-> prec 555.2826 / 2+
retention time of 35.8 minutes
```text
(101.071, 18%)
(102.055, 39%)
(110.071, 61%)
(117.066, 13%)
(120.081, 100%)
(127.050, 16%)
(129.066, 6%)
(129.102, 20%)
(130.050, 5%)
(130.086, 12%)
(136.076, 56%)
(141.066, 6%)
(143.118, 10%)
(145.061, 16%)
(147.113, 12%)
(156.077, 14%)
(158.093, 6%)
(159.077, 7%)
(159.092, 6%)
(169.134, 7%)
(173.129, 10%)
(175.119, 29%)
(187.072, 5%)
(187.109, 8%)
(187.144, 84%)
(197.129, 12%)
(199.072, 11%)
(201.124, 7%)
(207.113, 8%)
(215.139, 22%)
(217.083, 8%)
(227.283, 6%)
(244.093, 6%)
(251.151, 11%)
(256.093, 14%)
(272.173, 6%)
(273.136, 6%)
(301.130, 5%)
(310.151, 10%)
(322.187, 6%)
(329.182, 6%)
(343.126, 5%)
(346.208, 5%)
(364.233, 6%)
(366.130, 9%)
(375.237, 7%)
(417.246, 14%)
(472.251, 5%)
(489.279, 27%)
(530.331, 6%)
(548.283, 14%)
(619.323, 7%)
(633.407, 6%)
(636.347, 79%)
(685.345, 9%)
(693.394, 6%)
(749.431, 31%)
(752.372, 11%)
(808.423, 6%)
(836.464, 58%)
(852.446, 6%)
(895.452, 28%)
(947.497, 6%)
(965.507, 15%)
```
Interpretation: GSESLFNSLR, probability 99%
Modifications: none; Chemical formula: C47H76N14O17; Error: -0.6 ppm; Specificity: one end was not made by the enzyme
Explained peaks: 102.055 [E immonium] | 117.066 [a2+] | 120.081 [F immonium] | 127.050 [b2-H2O+] | 145.061 [b2+] | 158.093 [y1-NH3+] | 173.129 [internal-SL-CO] | 175.119 [y1+] | 199.072 [internal-SE-H2O] | 201.124 [internal-SL] | 217.083 [internal-SE] | 256.093 [b3-H2O+] | 343.126 [b4-H2O+] | 375.237 [y3+] | 472.251 [y4-NH3+] | 489.279 [y4+] | 619.323 [y5-NH3+] | 636.347 [y5+] | 749.431 [y6+] | 836.464 [y7+] | 947.497 [y8-H2O+] | 965.507 [y8+]

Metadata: The peptides come from proteins digested with trypsin. Fragmentation was done with HCD.